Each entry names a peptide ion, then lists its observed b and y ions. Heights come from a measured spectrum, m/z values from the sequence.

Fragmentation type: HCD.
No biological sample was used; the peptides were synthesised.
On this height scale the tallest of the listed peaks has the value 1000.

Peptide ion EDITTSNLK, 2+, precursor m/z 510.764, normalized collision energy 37
147.113 [191] (y1); 245.077 [457] (b2); 260.197 [237] (y2); 358.161 [37] (b3); 374.240 [173] (y3); 461.272 [471] (y4); 562.320 [612] (y5); 663.367 [1000] (y6); 776.451 [150] (y7); 891.478 [28] (y8)

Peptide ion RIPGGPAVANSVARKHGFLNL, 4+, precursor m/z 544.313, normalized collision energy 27
132.102 [240] (y1); 241.148 [29] (b5^2); 246.145 [50] (y2); 270.192 [37] (b2); 289.674 [384] (b6^2); 325.193 [197] (b7^2); 374.727 [172] (b8^2); 410.245 [63] (b9^2); 424.267 [82] (b4); 476.269 [22] (y13^3)
481.288 [1000] (b5); 506.297 [20] (y4); 509.291 [50] (y14^3); 528.309 [29] (y9^2); 560.317 [38] (b12^2); 565.321 [262] (y16^3); 577.843 [26] (y10^2); 578.341 [17] (b6); 584.329 [28] (y17^3); 606.008 [14] (b18^3)
621.359 [109] (y11^2); 635.687 [32] (y19^3); 643.703 [64] (b19^3); 649.378 [607] (b7); 678.381 [418] (y12^2); 681.717 [198] (b20^3); 700.378 [51] (y6); 713.899 [865] (y13^2); 748.446 [76] (b8); 763.434 [582] (y14^2)
798.952 [366] (y15^2); 847.478 [35] (y16^2)

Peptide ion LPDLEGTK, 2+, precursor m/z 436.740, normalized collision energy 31
147.113 [128] (y1); 211.144 [58] (b2); 305.182 [84] (y3); 326.171 [48] (b3); 380.198 [1000] (y7^2); 434.225 [34] (y4); 547.309 [144] (y5); 662.336 [305] (y6); 759.388 [497] (y7)

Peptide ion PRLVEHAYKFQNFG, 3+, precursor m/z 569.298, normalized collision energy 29
223.108 [466] (y2); 366.711 [1000] (b6^2); 402.230 [636] (b7^2); 483.761 [281] (b8^2); 547.809 [132] (b9^2); 595.356 [645] (b5); 621.343 [189] (b10^2); 685.372 [798] (b11^2); 732.415 [169] (b6); 742.394 [624] (b12^2)
903.436 [232] (y7); 966.516 [121] (b8); 974.473 [181] (y8)

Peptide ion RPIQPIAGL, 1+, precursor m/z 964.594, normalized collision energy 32
254.161 [618] (b2); 260.160 [154] (y3); 367.245 [221] (b3); 470.297 [1000] (y5); 495.304 [723] (b4); 598.356 [169] (y6); 705.441 [123] (b6); 776.478 [171] (b7); 808.493 [231] (y8); 833.499 [708] (b8)

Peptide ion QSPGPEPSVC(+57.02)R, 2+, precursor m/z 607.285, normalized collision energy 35
175.119 [210] (y1); 216.098 [115] (b2); 309.655 [76] (y5^2); 313.151 [36] (b3); 370.172 [36] (b4); 422.703 [318] (y7^2); 434.218 [37] (y3); 451.213 [109] (y8^2); 499.740 [1000] (y9^2); 521.250 [43] (y4)
543.256 [102] (y10^2); 618.303 [961] (y5); 747.345 [87] (y6); 844.398 [240] (y7); 901.420 [324] (y8); 998.472 [556] (y9)

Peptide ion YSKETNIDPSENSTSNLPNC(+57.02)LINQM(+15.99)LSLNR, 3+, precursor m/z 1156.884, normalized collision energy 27
175.119 [169] (y1); 289.162 [289] (y2); 379.198 [26] (b3); 402.246 [187] (y3); 489.278 [529] (y4); 496.253 [43] (y8^2); 508.240 [68] (b4); 602.362 [205] (y5); 609.288 [104] (b5); 689.352 [28] (y11^2)
723.331 [88] (b6); 749.397 [219] (y6); 794.900 [1000] (y13^2); 827.366 [42] (b15^2); 836.415 [385] (b7); 851.442 [208] (y14^2); 877.456 [198] (y7); 884.387 [142] (b16^2); 940.929 [402] (b17^2); 951.442 [809] (b8)
951.980 [33] (y16^2); 991.499 [844] (y8); 1046.020 [36] (y18^2); 1048.495 [41] (b9); 1104.583 [360] (y9); 1126.492 [45] (b20^2); 1135.527 [40] (b10); 1183.034 [31] (b21^2); 1217.667 [134] (y10); 1259.605 [160] (y22^2)
1264.569 [74] (b11); 1317.118 [47] (y23^2); 1377.698 [116] (y11); 1465.644 [42] (b13); 1481.206 [35] (y26^2); 1491.741 [107] (y12); 1588.793 [785] (y13); 1701.877 [49] (y14); 1767.767 [32] (b16); 1880.851 [115] (b17)

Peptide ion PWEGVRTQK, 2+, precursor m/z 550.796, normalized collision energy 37
147.113 [75] (y1); 275.171 [12] (y2); 284.139 [379] (b2); 344.709 [4] (y6^2); 376.219 [42] (y3); 409.230 [13] (y7^2); 413.182 [55] (b3); 470.203 [18] (b4); 477.743 [7] (b8^2); 502.270 [75] (y8^2)
532.320 [59] (y4); 569.272 [5] (b5); 631.389 [39] (y5); 688.410 [620] (y6); 725.373 [16] (b6); 817.453 [1000] (y7); 826.421 [20] (b7); 954.479 [23] (b8); 1003.532 [676] (y8)

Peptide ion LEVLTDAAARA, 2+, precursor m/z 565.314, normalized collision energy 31
243.134 [1000] (b2); 246.156 [24] (y2); 317.193 [46] (y3); 342.202 [352] (b3); 388.230 [83] (y4); 394.717 [18] (y8^2); 444.251 [11] (y9^2); 455.286 [28] (b4); 459.267 [260] (y5); 574.294 [292] (y6)
675.342 [915] (y7); 788.426 [721] (y8); 887.495 [664] (y9); 1016.537 [99] (y10)

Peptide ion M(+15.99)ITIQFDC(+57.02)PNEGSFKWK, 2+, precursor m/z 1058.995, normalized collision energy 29
147.113 [85] (y1); 261.127 [1000] (b2); 333.192 [451] (y2); 362.174 [875] (b3); 461.287 [222] (y3); 475.258 [198] (b4); 603.317 [182] (b5); 608.355 [119] (y4); 626.793 [75] (y10^2); 695.388 [140] (y5)
750.385 [100] (b6); 752.409 [324] (y6); 757.840 [110] (y12^2); 821.870 [215] (y13^2); 865.412 [140] (b7); 878.412 [215] (y14^2); 881.452 [117] (y7); 928.935 [495] (y15^2); 1025.443 [82] (b8); 1092.547 [887] (y9)
1252.578 [850] (y10); 1367.605 [572] (y11); 1514.673 [804] (y12); 1642.732 [620] (y13); 1755.816 [195] (y14); 1856.864 [177] (y15)

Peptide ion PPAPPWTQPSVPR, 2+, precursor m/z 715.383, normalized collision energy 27
195.113 [44] (b2); 266.150 [182] (b3); 272.172 [17] (y2); 363.203 [49] (b4); 534.285 [18] (y9^2); 555.325 [49] (y5); 582.812 [1000] (y10^2); 618.330 [62] (y11^2); 646.335 [14] (b6); 666.857 [130] (y12^2)
683.383 [15] (y6); 784.431 [37] (y7); 875.441 [17] (b8); 970.510 [17] (y8); 1067.563 [136] (y9); 1158.594 [35] (b11); 1164.616 [241] (y10); 1235.653 [104] (y11); 1332.706 [57] (y12)

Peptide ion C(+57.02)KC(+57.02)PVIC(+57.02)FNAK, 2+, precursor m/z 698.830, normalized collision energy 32
147.113 [159] (y1); 218.150 [76] (y2); 289.133 [404] (b2); 332.193 [78] (y3); 449.164 [697] (b3); 479.261 [134] (y4); 554.768 [78] (y9^2); 639.292 [308] (y5); 645.285 [34] (b5); 752.376 [225] (y6)
758.369 [44] (b6); 851.444 [62] (y7); 948.497 [1000] (y8); 1108.528 [397] (y9)

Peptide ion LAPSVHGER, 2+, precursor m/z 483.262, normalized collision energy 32
175.119 [34] (y1); 185.128 [60] (b2); 249.625 [42] (y4^2); 282.181 [3] (b3); 299.159 [49] (y5^2); 304.162 [7] (y2); 342.675 [75] (y6^2); 361.183 [95] (y3); 369.213 [2] (b4); 391.201 [1000] (y7^2)
426.720 [96] (y8^2); 468.282 [2] (b5); 498.242 [188] (y4); 597.310 [98] (y5); 605.341 [2] (b6); 684.342 [183] (y6); 781.395 [320] (y7); 852.432 [18] (y8)